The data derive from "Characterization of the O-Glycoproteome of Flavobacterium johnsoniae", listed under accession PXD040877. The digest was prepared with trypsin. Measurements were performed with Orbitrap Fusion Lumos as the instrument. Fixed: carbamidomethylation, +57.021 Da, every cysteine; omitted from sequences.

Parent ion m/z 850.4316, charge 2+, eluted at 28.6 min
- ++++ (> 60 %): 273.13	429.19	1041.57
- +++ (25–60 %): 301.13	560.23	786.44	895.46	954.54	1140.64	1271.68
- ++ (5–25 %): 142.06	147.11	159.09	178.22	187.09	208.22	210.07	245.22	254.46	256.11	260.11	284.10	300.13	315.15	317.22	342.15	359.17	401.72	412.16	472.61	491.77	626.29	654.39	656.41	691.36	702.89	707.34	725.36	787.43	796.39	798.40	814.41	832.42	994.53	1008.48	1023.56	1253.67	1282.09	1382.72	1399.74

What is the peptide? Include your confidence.
1. NWQMVSGGSVHTVAVK [0.99]

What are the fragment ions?
147.11 → y1
159.09 → Imm-W
260.11 → internal QM
273.13 → a2
284.10 → b2-NH3
301.13 → b2
315.15 → internal WQ
317.22 → y3
359.17 → internal QMV
412.16 → b3-NH3
429.19 → b3
560.23 → b4
654.39 → y6
954.54 → y10
1023.56 → y11-H2O
1041.57 → y11
1140.64 → y12
1253.67 → y13-H2O
1271.68 → y13
1382.72 → y14-NH3
1399.74 → y14

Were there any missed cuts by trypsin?
There are none.

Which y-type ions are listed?
y1, y3, y6, y10, y11, y12, y13 and y14.

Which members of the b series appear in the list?
b2, b3 and b4.

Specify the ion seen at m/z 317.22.
The ion at m/z 317.22 is y3, corresponding to the last 3 residues (AVK), charge 1+.